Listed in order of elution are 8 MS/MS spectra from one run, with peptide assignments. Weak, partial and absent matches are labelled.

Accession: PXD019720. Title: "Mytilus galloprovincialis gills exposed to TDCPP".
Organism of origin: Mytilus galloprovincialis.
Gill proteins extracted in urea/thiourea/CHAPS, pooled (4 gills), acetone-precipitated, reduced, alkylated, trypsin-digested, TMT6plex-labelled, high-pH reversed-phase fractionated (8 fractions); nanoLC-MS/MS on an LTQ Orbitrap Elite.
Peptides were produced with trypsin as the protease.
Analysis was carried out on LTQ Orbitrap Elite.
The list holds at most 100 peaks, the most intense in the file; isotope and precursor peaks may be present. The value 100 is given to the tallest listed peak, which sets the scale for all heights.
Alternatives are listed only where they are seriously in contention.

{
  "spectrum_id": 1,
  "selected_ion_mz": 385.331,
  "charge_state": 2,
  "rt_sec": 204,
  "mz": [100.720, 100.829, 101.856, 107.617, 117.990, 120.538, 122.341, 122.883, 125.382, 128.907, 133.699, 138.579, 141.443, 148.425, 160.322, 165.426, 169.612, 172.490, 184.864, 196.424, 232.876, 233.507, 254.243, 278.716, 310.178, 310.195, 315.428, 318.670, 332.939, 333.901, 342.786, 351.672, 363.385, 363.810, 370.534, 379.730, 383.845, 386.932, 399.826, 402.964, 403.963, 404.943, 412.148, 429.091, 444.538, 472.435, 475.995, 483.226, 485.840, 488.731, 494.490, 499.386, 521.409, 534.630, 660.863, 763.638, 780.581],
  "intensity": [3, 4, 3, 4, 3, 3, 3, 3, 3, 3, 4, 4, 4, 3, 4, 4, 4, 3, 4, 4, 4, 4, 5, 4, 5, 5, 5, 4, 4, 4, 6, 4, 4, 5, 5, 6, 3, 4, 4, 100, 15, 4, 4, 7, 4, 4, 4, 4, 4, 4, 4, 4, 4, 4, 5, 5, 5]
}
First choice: unidentified

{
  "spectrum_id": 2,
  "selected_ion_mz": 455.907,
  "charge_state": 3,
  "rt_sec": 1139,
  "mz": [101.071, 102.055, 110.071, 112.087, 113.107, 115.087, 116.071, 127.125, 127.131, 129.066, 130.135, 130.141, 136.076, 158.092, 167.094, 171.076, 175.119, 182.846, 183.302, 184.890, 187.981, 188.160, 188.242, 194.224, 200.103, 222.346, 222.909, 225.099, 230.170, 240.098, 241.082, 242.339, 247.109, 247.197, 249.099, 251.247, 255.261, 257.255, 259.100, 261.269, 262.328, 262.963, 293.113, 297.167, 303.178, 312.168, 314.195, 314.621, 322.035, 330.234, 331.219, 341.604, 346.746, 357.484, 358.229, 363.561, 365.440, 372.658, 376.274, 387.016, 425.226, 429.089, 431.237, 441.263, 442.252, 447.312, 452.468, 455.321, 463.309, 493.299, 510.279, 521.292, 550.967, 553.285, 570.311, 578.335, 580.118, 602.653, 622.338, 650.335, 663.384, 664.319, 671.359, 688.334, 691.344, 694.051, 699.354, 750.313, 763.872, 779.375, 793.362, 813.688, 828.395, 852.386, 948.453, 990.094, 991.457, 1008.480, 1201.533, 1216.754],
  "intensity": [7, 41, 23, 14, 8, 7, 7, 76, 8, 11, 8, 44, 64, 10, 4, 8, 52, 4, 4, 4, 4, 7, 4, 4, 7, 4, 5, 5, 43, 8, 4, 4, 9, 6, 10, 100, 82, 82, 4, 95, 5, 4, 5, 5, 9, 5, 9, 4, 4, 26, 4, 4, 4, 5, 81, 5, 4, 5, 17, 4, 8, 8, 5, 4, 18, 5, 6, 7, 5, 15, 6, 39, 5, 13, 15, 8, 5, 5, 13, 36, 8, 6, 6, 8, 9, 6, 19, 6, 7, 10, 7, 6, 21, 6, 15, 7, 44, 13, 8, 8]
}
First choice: [TMT6plex]-QYEEQQRR (fairly confident, 90%)
Calculated mass: 1364.7000 Da; Backbone bonds with an ion: 6 of 7
Annotation: 358.229 is b1 | 127.125 is reporter | 136.076 is immonium Y | 175.119 is y1 | 991.457 is y7-NH3 | 130.141 is reporter | 230.170 is intact tag | 102.055 is immonium E | 521.292 is b2 | 650.335 is b3 | 330.234 is a1 | 828.395 is y6-NH3 | 699.354 is y5-NH3 | 442.252 is y3-NH3 | 493.299 is a2 | 570.311 is y4-NH3 | 112.087 is immonium R-NH3 | 1008.480 is y7 | 622.338 is a3 | 158.092 is y1-NH3 | 779.375 is b4 | 314.195 is y2-NH3 | 127.131 is reporter | 130.135 is reporter | 101.071 is immonium Q | 331.219 is y2

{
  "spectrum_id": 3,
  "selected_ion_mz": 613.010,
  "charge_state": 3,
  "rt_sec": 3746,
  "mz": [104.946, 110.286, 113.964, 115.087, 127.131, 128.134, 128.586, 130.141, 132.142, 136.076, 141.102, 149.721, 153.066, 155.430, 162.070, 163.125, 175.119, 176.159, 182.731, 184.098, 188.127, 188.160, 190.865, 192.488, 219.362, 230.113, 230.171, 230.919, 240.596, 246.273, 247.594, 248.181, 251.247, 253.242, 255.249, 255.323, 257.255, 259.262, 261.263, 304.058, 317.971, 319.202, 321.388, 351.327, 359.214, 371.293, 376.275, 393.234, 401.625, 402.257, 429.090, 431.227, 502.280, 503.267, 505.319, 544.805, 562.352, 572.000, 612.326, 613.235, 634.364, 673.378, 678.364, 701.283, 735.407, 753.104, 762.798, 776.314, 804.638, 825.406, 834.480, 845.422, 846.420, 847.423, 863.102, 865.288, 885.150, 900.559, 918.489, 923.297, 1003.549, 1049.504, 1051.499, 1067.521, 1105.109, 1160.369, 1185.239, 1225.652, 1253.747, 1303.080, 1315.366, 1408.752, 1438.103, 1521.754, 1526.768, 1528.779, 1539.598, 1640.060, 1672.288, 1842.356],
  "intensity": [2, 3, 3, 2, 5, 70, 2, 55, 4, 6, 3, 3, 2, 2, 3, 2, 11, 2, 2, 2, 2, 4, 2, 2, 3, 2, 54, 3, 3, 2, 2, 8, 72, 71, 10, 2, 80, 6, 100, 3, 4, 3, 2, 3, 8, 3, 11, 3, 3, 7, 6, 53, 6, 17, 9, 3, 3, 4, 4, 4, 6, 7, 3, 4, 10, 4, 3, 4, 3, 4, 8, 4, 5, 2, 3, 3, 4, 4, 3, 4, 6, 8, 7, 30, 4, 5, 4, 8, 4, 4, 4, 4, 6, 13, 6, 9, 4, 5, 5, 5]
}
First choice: [TMT6plex]-K[TMT6plex]EDGDVTEEK[TMT6plex] (leaning, 65%)
Annotation: 128.134 is reporter | 130.141 is reporter | 230.171 is intact tag | 376.275 is y1 | 735.407 is y4 | 505.319 is y2 | 834.480 is y5 | 1003.549 is b5 | 502.280 is b5²⁺ | 634.364 is y3 | 127.131 is reporter

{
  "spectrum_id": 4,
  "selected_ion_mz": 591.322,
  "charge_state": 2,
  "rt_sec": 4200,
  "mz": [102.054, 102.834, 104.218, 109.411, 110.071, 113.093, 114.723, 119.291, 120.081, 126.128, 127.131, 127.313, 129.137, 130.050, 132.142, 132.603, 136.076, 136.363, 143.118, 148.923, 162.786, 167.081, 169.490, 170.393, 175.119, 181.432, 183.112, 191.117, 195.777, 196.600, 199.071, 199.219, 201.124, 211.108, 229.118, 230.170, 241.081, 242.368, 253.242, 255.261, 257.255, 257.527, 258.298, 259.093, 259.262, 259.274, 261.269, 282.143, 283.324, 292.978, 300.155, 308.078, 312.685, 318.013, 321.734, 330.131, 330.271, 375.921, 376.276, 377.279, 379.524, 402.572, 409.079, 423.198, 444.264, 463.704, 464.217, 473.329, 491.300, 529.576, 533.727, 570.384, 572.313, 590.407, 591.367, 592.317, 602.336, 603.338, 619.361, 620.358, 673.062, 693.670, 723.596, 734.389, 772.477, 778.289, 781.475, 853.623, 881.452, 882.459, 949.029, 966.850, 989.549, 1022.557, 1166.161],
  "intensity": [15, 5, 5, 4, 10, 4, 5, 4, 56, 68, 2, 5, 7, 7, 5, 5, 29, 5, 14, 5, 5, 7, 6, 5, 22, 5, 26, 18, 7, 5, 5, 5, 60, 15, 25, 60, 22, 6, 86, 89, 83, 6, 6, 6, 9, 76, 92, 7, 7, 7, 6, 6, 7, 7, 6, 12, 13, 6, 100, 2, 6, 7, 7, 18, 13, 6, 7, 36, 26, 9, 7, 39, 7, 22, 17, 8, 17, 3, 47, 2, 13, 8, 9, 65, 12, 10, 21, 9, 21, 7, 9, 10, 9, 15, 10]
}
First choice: [Acetyl]-SEAAPNPPK[TMT6plex] (leaning, 80%)
Annotation: 376.276 is y1 | 126.128 is reporter | 230.170 is intact tag | 570.384 is y3 | 473.329 is y2 | 241.081 is b2-H2O | 781.475 is y5 | 102.054 is a1 | 330.131 is b3 | 129.137 is reporter | 259.093 is b2 | 377.279 is y1 13C | 127.131 is reporter

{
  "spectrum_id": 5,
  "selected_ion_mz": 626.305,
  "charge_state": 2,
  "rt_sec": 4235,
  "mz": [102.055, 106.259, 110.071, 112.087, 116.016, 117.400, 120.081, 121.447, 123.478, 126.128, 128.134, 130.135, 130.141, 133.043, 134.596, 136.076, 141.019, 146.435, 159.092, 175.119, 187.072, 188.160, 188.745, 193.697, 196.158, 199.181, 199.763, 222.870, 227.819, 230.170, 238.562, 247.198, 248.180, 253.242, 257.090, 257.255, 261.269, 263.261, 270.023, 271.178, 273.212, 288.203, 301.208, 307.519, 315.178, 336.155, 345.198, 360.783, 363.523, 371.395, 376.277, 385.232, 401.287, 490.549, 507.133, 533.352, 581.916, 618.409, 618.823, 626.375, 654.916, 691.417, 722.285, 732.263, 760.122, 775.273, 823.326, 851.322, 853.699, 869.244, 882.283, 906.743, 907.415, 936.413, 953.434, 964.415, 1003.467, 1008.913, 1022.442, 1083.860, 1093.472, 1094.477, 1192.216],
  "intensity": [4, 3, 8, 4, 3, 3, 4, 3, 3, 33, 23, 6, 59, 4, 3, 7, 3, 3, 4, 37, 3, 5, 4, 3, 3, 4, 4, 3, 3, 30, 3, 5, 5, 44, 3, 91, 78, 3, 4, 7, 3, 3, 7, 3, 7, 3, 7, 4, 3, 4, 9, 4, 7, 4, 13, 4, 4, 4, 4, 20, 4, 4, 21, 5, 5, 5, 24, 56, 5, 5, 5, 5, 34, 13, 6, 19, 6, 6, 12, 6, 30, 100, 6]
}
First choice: [TMT6plex]-DC[Carbamidomethyl]C[Carbamidomethyl]GELIR (tentative, 60%)
Annotation: 130.141 is reporter | 851.322 is b5 | 175.119 is y1 | 907.415 is y7 | 126.128 is reporter | 230.170 is intact tag | 823.326 is a5 | 128.134 is reporter | 722.285 is b4 | 964.415 is b6 | 936.413 is a6 | 507.133 is C[Carbamidomethyl]C[Carbamidomethyl]GE internal | 271.178 is y2-NH3 | 401.287 is y3 | 345.198 is b1 | 130.135 is reporter | 112.087 is immonium R-NH3 | 133.043 is immonium C(cam) | 102.055 is immonium E | 288.203 is y2

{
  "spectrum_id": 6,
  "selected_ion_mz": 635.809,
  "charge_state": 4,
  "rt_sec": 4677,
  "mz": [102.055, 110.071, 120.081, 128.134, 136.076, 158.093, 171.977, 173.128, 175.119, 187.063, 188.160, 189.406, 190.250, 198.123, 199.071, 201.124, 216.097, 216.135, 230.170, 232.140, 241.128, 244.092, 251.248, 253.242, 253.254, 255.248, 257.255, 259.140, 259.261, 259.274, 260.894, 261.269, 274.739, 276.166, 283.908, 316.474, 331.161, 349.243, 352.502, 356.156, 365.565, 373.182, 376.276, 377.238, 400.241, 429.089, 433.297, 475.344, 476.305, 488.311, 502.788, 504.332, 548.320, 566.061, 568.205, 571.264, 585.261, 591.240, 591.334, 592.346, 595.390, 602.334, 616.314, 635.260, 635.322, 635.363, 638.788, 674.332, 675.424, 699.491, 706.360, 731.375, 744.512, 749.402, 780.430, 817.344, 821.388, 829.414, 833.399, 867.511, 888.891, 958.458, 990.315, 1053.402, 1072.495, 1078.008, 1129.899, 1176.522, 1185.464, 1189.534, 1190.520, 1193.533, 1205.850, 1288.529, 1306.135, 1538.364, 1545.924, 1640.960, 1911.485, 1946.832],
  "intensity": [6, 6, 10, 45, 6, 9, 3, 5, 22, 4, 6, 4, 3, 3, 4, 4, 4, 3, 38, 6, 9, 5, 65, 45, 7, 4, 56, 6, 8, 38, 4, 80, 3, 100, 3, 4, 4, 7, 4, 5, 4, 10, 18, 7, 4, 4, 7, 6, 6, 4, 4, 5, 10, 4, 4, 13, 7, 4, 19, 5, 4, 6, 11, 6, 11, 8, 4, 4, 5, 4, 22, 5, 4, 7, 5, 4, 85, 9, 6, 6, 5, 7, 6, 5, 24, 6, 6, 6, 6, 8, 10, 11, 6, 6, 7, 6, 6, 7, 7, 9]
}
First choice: [TMT6plex]-FVDDDTRDPDEEEK[TMT6plex]DTR (fairly confident, 95%)
Calculated mass: 2539.2080 Da; Backbone bonds with an ion: 8 of 16
Annotation: 276.166 is y2 | 821.388 is b5 | 128.134 is reporter | 230.170 is intact tag | 706.360 is b4 | 175.119 is y1 | 591.334 is b3 | 120.081 is immonium F | 373.182 is y3-H2O | 158.093 is y1-NH3 | 349.243 is a1 | 377.238 is b1 | 476.305 is b2 | 602.334 is EK[TMT6plex]D internal | 259.140 is y2-NH3 | 102.055 is immonium E | 731.375 is EEK[TMT6plex]D internal | 674.332 is y9²⁺

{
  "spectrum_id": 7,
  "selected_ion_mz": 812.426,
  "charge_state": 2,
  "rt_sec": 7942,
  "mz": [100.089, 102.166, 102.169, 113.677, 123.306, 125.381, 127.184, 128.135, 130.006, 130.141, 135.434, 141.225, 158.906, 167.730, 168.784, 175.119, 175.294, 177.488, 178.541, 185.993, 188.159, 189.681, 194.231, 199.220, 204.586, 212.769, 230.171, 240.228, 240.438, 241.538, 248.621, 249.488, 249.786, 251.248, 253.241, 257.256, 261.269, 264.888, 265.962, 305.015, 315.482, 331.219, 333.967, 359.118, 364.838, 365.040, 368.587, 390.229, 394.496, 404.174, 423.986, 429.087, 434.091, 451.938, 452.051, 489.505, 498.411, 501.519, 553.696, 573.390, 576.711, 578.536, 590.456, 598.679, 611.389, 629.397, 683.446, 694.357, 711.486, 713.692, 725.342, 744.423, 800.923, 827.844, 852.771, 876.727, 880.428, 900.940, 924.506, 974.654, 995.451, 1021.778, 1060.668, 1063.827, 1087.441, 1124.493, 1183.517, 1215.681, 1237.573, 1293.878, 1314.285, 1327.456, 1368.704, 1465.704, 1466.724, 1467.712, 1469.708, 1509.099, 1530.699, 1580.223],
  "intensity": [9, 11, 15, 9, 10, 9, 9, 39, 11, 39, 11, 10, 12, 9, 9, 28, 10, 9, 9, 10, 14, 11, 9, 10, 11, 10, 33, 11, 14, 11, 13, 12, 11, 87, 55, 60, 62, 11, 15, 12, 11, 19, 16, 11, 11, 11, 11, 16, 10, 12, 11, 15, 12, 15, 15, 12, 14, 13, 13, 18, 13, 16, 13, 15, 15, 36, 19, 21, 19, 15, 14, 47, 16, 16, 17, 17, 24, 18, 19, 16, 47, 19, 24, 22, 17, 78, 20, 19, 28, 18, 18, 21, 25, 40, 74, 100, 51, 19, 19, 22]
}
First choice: [TMT6plex]-TFSEADDEIVLR (fairly confident, 85%)
Calculated mass: 1622.8355 Da; Backbone bonds with an ion: 7 of 11
Annotation: 1124.493 is b8 | 995.451 is b7 | 744.423 is y6 | 128.135 is reporter | 130.141 is reporter | 629.397 is y5 | 230.171 is intact tag | 175.119 is y1 | 1237.573 is b9 | 880.428 is b6 | 694.357 is b4 | 331.219 is b1 | 611.389 is y5-H2O

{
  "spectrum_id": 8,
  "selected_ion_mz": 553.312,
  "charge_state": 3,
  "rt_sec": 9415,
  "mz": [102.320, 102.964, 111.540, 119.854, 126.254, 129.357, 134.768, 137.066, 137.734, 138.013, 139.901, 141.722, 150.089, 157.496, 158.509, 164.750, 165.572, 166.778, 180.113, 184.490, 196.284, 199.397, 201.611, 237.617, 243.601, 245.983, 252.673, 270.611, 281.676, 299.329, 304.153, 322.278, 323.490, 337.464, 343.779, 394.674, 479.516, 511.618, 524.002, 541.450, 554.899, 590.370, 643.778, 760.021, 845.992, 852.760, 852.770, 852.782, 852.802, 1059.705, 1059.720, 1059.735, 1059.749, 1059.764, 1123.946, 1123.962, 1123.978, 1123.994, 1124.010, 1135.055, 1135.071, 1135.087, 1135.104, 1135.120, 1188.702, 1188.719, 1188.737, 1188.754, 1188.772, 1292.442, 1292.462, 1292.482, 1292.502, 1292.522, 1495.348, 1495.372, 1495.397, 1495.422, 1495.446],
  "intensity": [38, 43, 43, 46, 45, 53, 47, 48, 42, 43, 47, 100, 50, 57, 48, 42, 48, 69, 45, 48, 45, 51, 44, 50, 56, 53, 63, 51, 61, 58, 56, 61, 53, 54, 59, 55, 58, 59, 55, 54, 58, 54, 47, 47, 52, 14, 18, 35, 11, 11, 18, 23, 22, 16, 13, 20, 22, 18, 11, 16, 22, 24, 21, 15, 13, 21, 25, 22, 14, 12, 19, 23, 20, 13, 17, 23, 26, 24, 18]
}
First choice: unidentified